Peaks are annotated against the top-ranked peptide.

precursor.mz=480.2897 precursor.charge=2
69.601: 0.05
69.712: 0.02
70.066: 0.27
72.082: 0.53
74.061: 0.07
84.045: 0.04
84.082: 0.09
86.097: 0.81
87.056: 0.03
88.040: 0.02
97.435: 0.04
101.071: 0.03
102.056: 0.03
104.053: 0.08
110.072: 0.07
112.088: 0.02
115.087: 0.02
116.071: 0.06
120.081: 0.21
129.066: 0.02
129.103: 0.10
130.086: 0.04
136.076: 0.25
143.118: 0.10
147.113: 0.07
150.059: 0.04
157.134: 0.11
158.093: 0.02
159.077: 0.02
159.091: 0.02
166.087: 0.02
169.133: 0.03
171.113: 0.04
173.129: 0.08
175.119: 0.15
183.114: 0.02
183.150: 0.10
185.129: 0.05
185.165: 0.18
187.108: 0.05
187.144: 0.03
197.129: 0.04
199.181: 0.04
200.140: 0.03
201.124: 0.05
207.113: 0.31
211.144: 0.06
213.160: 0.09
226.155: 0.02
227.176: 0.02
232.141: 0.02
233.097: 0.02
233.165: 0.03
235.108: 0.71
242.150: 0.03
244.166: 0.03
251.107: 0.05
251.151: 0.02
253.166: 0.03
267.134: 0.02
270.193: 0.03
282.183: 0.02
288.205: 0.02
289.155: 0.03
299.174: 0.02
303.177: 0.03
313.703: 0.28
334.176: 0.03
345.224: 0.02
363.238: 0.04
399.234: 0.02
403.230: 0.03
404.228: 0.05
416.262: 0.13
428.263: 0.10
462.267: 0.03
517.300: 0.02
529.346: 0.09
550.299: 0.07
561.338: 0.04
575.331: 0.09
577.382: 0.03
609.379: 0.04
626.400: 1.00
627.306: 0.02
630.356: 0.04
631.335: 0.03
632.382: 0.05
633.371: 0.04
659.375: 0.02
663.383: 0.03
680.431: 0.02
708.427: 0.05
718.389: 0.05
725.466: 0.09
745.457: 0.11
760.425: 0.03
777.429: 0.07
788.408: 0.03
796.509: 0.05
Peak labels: 175.119: y1 | 288.205: y2 | 345.224: y3 | 416.262: y4 | 529.346: y5 | 626.400: y6 | 313.703: y6++ | 725.466: y7 | 363.238: y7++ | 796.509: y8 | 235.108: b2 | 334.176: b3 | 158.093: y1-NH3 | 270.193: y2-H2O | 399.234: y4-NH3 | 609.379: y6-NH3 | 207.113: a2 | 101.071: int AG-CO | 129.066: int AG | 143.118: int AV-CO | 157.134: int LA-CO | 169.133: int VP-CO | 171.113: int AV | 183.150: int PL-CO | 185.129: int LA | 197.129: int VP | 211.144: int PL | 242.150: int LAG | 282.183: int PLA | 70.066: imm. P | 72.082: imm. V | 86.097: imm. L/I | 112.088: imm. R-NH3 | 136.076: imm. Y
Peptide call: YAVPLAGLR [high, 99%]
Elemental formula: C45H74N12O11 | Theoretical neutral mass: 958.5600 Da | Backbone bonds with an ion: 8 of 8 | Protein: DNA-dependent protein kinase catalytic subunit (Prkdc, P97313) | Location: 265-273 | Species: Mus musculus | Measured neutral mass: 958.565 Da

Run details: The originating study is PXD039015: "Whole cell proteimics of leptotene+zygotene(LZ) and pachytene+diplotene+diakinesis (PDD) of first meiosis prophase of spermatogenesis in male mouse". Taxon: Mus musculus. The peptides result from digestion with trypsin. The spectra come from Q Exactive Plus, and fragmentation was by HCD.